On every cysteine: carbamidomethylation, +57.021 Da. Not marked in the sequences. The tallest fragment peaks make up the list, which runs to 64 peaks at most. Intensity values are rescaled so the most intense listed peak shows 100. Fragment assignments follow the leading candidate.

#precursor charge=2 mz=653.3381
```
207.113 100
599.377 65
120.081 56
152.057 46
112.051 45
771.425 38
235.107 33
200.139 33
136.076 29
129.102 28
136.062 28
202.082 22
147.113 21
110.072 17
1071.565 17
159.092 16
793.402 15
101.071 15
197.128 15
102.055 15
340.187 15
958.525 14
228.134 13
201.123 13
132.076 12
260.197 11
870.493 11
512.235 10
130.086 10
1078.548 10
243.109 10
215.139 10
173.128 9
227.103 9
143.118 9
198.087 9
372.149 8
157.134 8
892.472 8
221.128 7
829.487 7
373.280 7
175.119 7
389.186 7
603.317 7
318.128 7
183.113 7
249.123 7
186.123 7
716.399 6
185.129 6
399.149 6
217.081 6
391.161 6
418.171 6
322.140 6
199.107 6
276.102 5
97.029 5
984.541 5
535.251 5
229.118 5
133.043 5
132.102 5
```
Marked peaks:
147.11 → y1
260.20 → y2
373.28 → y3
599.38 → y5
771.43 → y7
870.49 → y8
984.54 → y9
1071.57 → y10
235.11 → b2
322.14 → b3
535.25 → b5
129.10 → y1-H2O
130.09 → y1-NH3
418.17 → b4-H2O
207.11 → a2
340.19 → int PEI
399.15 → int GDPE
102.06 → Imm-E
120.08 → Imm-F
Candidate: SFSNVGDPEIIK
Posterior probability: 99%
Elemental formula: C58H92N14O20
Precursor error: +0.3 ppm
Cleavages seen: 8 of 11
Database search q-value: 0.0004
Protein: Nardilysin (Nrdc, Q8BHG1)
Residues: 91-102
Taxon: Mus musculus

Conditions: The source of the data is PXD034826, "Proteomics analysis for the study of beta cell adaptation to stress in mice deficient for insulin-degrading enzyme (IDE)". Organism(s): Mus musculus. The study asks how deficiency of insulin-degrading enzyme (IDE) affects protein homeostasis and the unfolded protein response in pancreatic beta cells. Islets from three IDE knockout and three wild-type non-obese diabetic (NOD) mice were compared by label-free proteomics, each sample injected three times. Sample details: strain: NOD; material: pancreatic islets. Enzyme: trypsin. Spectra from timsTOF. These are deconvoluted peaks, so an ion of higher charge, the precursor included, can appear at its 1+ m/z.